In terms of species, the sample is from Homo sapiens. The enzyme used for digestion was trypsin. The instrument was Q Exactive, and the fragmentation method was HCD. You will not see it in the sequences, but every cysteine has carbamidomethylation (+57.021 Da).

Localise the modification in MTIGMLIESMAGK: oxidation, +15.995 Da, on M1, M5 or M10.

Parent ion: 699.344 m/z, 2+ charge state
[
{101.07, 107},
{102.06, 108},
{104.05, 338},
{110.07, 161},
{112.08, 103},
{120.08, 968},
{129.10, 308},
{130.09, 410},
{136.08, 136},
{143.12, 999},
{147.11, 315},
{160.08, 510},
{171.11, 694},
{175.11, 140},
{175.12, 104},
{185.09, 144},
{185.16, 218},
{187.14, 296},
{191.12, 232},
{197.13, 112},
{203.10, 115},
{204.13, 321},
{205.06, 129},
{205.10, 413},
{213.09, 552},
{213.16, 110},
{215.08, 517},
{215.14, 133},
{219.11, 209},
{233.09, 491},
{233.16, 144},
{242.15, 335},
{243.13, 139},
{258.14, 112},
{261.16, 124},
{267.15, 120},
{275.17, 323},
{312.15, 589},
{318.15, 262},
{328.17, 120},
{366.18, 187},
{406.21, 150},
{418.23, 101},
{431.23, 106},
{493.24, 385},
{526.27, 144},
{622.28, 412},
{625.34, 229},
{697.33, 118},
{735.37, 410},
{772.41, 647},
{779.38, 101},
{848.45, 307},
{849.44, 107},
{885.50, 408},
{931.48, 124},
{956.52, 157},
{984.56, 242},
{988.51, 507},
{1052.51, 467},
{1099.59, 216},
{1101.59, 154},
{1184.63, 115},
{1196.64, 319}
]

The residue carrying it is M5: MTIGM(ox)LIESMAGK. M5, not M1, is consistent with b2 at 233.09 and y10 at 1052.51. The ions y5 at 493.24, y6 at 622.28 and y7 at 735.37 fit M5 and not M10.

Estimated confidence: confident
Interpreted peaks:
immonium E	102.06
immonium M	104.05
y1-H2O	129.10
y1-NH3	130.09
y1	147.11
y2	204.13
a2	205.10
b2-H2O	215.08
b2	233.09
y3-NH3	258.14
y3	275.17
internal IGM(ox)	318.15
b3-H2O	328.17
y4	406.21
internal IGM(ox)L	431.23
y5	493.24
y6	622.28
y7	735.37
y8	848.45
y9-CH4SO	931.48
y10-CH4SO	988.51
y10	1052.51
y11-CH4SO	1101.59